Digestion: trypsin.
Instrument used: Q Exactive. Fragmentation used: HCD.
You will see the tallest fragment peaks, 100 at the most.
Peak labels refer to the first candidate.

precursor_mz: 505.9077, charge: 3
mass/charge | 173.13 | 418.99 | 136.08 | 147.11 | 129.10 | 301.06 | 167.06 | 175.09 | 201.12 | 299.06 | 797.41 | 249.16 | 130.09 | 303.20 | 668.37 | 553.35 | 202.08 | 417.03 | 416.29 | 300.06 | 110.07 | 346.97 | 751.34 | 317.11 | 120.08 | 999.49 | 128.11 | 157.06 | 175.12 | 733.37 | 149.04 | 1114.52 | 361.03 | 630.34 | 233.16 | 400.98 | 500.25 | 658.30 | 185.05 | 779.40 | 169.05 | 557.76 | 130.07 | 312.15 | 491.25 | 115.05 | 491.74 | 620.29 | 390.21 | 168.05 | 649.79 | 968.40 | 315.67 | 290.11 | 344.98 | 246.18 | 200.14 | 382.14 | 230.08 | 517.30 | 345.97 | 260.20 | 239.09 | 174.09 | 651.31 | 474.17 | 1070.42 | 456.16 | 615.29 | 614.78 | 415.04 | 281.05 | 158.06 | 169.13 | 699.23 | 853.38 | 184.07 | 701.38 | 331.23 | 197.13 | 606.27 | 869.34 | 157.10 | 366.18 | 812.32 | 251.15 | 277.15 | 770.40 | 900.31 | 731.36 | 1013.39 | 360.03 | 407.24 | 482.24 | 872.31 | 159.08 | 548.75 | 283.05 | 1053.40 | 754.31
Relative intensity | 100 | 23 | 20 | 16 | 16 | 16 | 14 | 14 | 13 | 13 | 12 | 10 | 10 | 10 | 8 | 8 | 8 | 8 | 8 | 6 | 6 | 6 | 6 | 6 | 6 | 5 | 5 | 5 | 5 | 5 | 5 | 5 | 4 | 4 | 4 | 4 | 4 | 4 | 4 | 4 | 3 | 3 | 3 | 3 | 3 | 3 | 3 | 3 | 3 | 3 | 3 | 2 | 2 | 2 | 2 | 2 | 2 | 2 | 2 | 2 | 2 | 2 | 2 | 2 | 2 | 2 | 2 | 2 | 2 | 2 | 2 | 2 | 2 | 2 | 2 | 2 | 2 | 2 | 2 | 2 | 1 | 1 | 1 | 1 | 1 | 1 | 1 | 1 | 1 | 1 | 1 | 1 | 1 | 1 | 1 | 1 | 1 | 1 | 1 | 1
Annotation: 110.07 (Imm-H) | 129.10 (y1-H2O) | 130.09 (y1-NH3) | 147.11 (y1) | 157.10 (internal GV) | 173.13 (a2) | 174.09 (internal SN-CO) | 184.07 (internal SN-H2O) | 201.12 (b2) | 202.08 (internal SN) | 230.08 (internal ND) | 246.18 (y2) | 251.15 (internal HL) | 303.20 (y3) | 317.11 (internal SND) | 366.18 (internal DHL) | 382.14 (internal EDH) | 390.21 (y7-H2O^2) | 407.24 (internal HLGV) | 416.29 (y4) | 491.25 (y8-H2O^2) | 500.25 (y8^2) | 548.75 (y9-H2O^2) | 553.35 (y5) | 557.76 (y9^2) | 606.27 (y10-NH3^2) | 614.78 (y10^2) | 615.29 (y10^2 M+1) | 649.79 (y11-NH3^2) | 658.30 (y11^2) | 668.37 (y6) | 779.40 (y7-H2O) | 797.41 (y7) | 999.49 (y8) | 1114.52 (y9)
Suggested sequence: SLSNDW(+15.99)EDHLGVK (0.90)
Modified residues: oxidation on W6
Error: +0.7 ppm
Bonds covered: 11 of 12
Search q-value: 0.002
Residues the ladder does not order: S1-L2